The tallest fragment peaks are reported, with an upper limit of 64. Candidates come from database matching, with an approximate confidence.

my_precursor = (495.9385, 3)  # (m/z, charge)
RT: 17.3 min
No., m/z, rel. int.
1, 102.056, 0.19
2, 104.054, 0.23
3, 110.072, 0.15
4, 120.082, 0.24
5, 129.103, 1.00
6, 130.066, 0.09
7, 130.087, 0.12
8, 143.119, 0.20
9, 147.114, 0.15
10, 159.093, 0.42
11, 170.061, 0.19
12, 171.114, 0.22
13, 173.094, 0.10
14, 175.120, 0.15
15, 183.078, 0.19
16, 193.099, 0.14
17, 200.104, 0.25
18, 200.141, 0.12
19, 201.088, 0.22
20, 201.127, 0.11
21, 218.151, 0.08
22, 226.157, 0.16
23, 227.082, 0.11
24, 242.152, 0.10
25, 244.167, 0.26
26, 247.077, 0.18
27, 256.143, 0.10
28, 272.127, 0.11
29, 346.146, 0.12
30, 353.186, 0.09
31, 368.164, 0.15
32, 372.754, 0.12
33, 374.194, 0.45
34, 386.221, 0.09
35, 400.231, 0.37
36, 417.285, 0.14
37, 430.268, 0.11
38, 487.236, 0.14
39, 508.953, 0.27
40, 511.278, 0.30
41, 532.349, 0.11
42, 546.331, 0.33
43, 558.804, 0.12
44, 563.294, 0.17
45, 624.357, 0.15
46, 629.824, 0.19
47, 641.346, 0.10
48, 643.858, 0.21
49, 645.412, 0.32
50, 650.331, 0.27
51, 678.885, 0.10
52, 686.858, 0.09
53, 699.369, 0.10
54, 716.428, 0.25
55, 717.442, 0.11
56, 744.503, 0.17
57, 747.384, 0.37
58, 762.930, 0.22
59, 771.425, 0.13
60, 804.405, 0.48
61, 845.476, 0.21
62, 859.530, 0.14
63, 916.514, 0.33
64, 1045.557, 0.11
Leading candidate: AQGLAEAEAVEAKAK
Estimated probability: 99%
Lower-ranked matches: none
Mods: none | Elemental formula: C63H108N18O23 | Calculated monoisotopic mass: 1484.7835 Da | Precursor mass error: +6.9 ppm | Matched intensity: 34% | Organism: Acididesulfobacillus acetoxydans
Fragment matches: y1 (147.11) | y2 (218.15) | y4 (417.29) | y5 (546.33) | y7 (716.43) | y8 (845.48) | y9 (916.51) | y10 (1045.56) | y11++ (558.80) | y13++ (643.86) | b2 (200.10) | y1-H2O (129.10) | y1-NH3 (130.09) | y2-H2O (200.14) | y2-NH3 (201.13) | y14-NH3++ (699.37) | b2-NH3 (183.08) | b4-NH3 (353.19) | int. GLA (242.15) | int. AEA (272.13) | immonium E (102.06)
Apparently also in the isolation window: WGPSYPQR, charge 2, m/z 495.75; its peaks: y1 (175.12) | y3 (400.23) | y4 (563.29) | y5 (650.33) | y6 (747.38) | y7 (804.41)

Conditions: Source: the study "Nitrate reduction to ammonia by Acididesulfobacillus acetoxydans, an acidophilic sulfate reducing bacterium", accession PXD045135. Species of origin: Acididesulfobacillus acetoxydans. Experimental condition: strain: DSM 29876; material: cells; medium: anoxic basal medium with glycerol and yeast extract; time: mid-exponential phase; treatment: sulfate as electron acceptor (20 mM sulfate). Digestion: trypsin. Setup: Orbitrap Exploris 480, HCD.